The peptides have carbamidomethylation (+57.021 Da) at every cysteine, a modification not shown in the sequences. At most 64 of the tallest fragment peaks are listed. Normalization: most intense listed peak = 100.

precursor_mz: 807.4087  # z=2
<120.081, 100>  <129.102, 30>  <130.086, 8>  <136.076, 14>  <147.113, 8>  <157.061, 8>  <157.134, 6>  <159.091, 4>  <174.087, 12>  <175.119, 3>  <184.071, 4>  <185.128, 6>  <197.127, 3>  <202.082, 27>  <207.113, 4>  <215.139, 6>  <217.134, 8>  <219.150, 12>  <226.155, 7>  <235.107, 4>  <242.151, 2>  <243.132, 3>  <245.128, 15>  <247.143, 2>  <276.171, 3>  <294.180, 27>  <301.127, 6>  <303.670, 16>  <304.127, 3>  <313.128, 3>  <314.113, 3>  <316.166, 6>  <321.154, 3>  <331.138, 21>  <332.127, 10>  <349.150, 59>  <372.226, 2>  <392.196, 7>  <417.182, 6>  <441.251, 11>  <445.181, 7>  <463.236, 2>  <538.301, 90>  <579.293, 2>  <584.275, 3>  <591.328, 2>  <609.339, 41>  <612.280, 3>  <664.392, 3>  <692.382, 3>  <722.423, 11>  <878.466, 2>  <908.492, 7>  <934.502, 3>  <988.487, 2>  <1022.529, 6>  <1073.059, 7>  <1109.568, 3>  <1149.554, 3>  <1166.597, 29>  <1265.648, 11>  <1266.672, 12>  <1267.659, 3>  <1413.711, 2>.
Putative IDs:
1. NSFVGSNWIAPFFK (prob. 0.99)
Modifications: none
Mass error: -0.6 ppm
Species: Streptococcus mutans
Peak labels:
<120.081, 100> [imm. F]  <129.102, 30> [y(1)-H2O]  <130.086, 8> [y(1)-NH3]  <136.076, 14> [n/a]  <147.113, 8> [y(1)]  <157.061, 8> [n/a]  <157.134, 6> [IA-CO internal]  <159.091, 4> [imm. W]  <174.087, 12> [a(2)]  <175.119, 3> [n/a]  <184.071, 4> [b(2)-H2O]  <185.128, 6> [IA internal]  <197.127, 3> [n/a]  <202.082, 27> [b(2)]  <207.113, 4> [SF-CO internal]  <215.139, 6> [n/a]  <217.134, 8> [PF-CO internal]  <219.150, 12> [FV-CO internal]  <226.155, 7> [n/a]  <235.107, 4> [SF internal]  <242.151, 2> [n/a]  <243.132, 3> [n/a]  <245.128, 15> [PF internal]  <247.143, 2> [FV internal]  <276.171, 3> [y(2)-H2O]  <294.180, 27> [y(2)]  <301.127, 6> [NW internal]  <303.670, 16> [n/a]  <304.127, 3> [n/a]  <313.128, 3> [n/a]  <314.113, 3> [n/a]  <316.166, 6> [APF internal]  <321.154, 3> [a(3)]  <331.138, 21> [b(3)-H2O]  <332.127, 10> [b(3)-NH3]  <349.150, 59> [b(3)]  <372.226, 2> [n/a]  <392.196, 7> [PFF internal]  <417.182, 6> [n/a]  <441.251, 11> [y(3)]  <445.181, 7> [GSNW internal]  <463.236, 2> [APFF internal]  <538.301, 90> [y(4)]  <579.293, 2> [n/a]  <584.275, 3> [n/a]  <591.328, 2> [n/a]  <609.339, 41> [y(5)]  <612.280, 3> [n/a]  <664.392, 3> [n/a]  <692.382, 3> [n/a]  <722.423, 11> [y(6)]  <878.466, 2> [n/a]  <908.492, 7> [y(7)]  <934.502, 3> [n/a]  <988.487, 2> [n/a]  <1022.529, 6> [n/a]  <1073.059, 7> [n/a]  <1109.568, 3> [y(9)]  <1149.554, 3> [n/a]  <1166.597, 29> [y(10)]  <1265.648, 11> [n/a]  <1266.672, 12> [n/a]  <1267.659, 3> [n/a]  <1413.711, 2> [n/a].

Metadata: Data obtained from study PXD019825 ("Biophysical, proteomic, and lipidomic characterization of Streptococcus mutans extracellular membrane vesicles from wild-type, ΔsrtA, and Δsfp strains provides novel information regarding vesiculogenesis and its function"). Organism of origin: Streptococcus mutans serotype C. Digest: trypsin. MS used: Q Exactive HF.